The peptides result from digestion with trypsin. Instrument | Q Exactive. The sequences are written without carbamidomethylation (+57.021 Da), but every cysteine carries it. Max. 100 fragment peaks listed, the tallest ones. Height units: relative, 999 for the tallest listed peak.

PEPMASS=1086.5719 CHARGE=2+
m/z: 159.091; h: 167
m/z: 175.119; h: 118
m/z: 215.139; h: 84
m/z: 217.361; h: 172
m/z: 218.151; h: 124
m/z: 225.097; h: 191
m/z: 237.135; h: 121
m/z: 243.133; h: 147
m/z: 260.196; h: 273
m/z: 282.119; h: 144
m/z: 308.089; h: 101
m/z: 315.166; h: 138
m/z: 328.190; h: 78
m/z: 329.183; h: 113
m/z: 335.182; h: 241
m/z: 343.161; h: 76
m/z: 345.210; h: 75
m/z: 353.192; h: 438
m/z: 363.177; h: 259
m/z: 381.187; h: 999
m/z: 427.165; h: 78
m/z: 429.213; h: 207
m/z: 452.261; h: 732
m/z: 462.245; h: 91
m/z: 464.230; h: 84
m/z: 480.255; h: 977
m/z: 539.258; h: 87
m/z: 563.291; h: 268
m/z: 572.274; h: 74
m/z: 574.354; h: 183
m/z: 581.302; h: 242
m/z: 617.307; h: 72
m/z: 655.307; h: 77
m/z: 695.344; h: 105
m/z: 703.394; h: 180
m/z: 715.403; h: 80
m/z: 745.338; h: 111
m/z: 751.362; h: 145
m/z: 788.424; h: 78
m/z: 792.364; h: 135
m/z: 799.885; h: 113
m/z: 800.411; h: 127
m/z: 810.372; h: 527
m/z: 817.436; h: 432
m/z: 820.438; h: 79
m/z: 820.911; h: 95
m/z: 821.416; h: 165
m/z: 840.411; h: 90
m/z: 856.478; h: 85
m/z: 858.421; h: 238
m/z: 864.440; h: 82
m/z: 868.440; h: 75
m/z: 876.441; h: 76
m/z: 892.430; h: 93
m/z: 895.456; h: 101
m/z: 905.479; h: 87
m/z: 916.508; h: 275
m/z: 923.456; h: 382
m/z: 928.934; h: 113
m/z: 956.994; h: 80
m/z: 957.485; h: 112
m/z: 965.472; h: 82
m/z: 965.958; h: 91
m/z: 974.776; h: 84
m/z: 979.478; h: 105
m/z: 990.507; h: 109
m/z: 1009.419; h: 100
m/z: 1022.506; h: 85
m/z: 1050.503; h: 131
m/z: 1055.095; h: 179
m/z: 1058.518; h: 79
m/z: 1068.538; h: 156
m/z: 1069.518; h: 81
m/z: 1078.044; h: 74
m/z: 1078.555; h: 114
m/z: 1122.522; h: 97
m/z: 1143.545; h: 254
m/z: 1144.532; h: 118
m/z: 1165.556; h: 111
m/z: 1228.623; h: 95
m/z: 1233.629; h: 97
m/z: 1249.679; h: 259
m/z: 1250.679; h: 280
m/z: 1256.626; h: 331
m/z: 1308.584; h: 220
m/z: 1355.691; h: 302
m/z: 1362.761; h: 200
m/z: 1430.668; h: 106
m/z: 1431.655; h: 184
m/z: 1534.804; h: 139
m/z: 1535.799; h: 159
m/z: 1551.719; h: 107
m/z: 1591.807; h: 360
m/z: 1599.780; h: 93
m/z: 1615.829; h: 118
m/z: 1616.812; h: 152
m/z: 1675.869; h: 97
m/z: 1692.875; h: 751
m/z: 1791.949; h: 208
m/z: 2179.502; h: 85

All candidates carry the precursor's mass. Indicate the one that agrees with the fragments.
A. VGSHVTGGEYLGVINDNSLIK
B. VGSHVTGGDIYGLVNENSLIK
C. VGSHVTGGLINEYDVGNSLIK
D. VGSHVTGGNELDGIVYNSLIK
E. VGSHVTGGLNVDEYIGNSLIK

Candidate B. b and y ions that find a matching peak: 13 for A, 21 for B, 11 for C, 11 for D and 12 for E.

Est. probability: 0.99
Ions assigned: 381.187 b4, 480.255 b5, 1692.875 y16, 452.261 a5, 810.372 b9, 353.192 a4, 817.436 y7, 923.456 b10, 1256.626 b13, 1355.691 b14, 1250.679 y11 iso1, 916.508 y8, 260.196 y2, 563.291 b6-H2O, 363.177 b4-H2O, 1249.679 y11, 1143.545 b12, 581.302 b6, 1791.949 y17, 1362.761 y12, 225.097 SH internal, 574.354 y5, 703.394 y6, 1535.799 y14 iso1, 282.119 GSH internal, 1534.804 y14, 315.166 NSL internal, 792.364 b9-H2O, 800.411 y7-NH3, 237.135 HV internal, 1078.555 precursor-NH3^2 iso1, 799.885 b16^2, 695.344 b8, 895.456 a10, 1228.623 a13, 462.245 b5-H2O, 343.161 VNE internal, 572.274 b12^2, 1078.044 precursor-NH3^2
Likely co-fragmented peptide: IEWLEAHQDADLEEFQAK [z=2] - 218.151 y2, 243.133 b2, 429.213 b3, 751.362 y6, 864.440 y7, 1050.503 y9, 1122.522 b9, 1308.584 b11